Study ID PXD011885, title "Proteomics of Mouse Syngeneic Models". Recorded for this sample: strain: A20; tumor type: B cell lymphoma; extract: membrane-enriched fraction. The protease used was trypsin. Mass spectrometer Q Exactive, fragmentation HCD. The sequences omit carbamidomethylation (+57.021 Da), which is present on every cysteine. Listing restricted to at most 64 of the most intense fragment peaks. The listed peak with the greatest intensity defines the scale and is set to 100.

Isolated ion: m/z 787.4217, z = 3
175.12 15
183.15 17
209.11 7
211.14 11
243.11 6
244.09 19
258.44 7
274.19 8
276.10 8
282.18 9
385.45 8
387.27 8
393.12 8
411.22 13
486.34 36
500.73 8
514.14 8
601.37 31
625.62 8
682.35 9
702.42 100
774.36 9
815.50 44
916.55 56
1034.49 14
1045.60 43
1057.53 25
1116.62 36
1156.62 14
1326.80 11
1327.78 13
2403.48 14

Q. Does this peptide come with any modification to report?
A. No modification to report.

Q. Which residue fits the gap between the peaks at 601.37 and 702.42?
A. They sit 101.05 apart, and that matches threonine (T) (residue mass 101.05).

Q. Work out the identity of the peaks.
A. {"702.42": "y6", "916.55": "y8", "815.50": "y7", "1045.60": "y9", "1116.62": "y10", "486.34": "y4", "601.37": "y5", "183.15": "int. PL-CO", "175.12": "y1", "1034.49": "b9", "411.22": "int. EPLA", "211.14": "int. PL", "774.36": "b7-H2O", "282.18": "int. PLA", "274.19": "y2", "387.27": "y3", "243.11": "int. NQ"}

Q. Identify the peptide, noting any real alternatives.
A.
#1 SVNQESFIEPLAETITDVLVR, confident, 99%